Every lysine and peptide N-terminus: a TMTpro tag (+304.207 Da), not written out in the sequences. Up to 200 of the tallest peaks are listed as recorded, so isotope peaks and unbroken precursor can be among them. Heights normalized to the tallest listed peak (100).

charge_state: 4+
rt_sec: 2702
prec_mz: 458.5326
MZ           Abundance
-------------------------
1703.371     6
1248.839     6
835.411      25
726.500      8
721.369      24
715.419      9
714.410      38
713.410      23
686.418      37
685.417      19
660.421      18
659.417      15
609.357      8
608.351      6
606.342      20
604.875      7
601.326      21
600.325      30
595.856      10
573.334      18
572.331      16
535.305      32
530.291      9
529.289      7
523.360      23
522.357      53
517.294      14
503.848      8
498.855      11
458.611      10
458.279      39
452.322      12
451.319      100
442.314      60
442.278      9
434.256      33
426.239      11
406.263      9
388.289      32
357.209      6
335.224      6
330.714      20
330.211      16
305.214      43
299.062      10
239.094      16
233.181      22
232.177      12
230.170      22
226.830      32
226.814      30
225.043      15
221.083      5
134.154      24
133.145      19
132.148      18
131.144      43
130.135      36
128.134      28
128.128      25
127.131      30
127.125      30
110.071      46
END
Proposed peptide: ETADNLKK
Estimated probability: 0.99
PTMs: only the fixed ones
Calculated monoisotopic mass: 1830.1032 Da
Explained intensity: 46%
Precursor neutral mass: 1830.101 Da
Matched peaks:
451.319 y1
442.314 y2(2+)
305.214 cleaved tag
131.144 reporter ion
130.135 reporter ion
434.256 b1
535.305 b2
127.131 reporter ion
127.125 reporter ion
128.134 reporter ion
128.128 reporter ion
835.411 b5
721.369 b4
134.154 reporter ion
606.342 b3
133.145 reporter ion
132.148 reporter ion
517.294 b2-H2O
452.322 y1 isotope
498.855 y3(2+)
406.263 a1
604.875 y5-NH3(2+)

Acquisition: The enzyme used for digestion was trypsin. Instrument = Orbitrap Fusion Lumos.